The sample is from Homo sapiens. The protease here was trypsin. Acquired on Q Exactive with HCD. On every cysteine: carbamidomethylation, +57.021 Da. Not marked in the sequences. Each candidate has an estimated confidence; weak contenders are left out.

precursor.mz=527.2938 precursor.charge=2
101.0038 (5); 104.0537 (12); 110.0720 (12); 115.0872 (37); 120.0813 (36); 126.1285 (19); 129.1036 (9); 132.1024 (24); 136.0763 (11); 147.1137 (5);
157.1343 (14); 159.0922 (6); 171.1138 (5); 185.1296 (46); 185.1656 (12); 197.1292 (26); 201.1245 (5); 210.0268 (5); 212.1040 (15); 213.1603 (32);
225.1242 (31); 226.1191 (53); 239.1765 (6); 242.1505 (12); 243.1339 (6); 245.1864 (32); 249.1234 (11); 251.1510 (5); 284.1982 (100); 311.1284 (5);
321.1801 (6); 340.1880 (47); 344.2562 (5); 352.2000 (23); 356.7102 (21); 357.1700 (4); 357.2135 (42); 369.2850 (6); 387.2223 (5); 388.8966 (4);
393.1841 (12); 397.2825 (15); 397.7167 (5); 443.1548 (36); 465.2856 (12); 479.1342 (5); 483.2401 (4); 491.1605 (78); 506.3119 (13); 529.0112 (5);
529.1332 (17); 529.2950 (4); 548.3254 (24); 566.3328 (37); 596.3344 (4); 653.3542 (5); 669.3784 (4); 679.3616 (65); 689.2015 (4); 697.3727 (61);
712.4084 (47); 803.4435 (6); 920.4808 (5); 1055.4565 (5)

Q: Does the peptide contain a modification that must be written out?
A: No modifications to list.

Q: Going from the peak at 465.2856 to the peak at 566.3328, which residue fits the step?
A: Delta = 101.0472; match: threonine (T) (residue mass 101.0477).

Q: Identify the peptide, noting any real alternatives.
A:
* TIHLTMPQL | 99%

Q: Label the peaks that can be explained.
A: 132.10 y1 | 357.21 y3 | 352.20 b3 | 465.29 b4 | 566.33 b5 | 697.37 b6 | 397.72 b7^2+ | 242.15 y2-H2O | 243.13 y2-NH3 | 340.19 y3-NH3 | 197.13 b2-H2O | 548.33 b5-H2O | 679.36 b6-H2O | 669.38 a6 | 483.24 internal HLTM | 104.05 imm. M | 110.07 imm. H

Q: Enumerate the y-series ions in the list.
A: y1 and y3.

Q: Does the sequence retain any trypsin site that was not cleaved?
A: The peptide contains none.

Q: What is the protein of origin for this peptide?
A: Angiotensinogen (AGT, P01019), residues 367 to 375.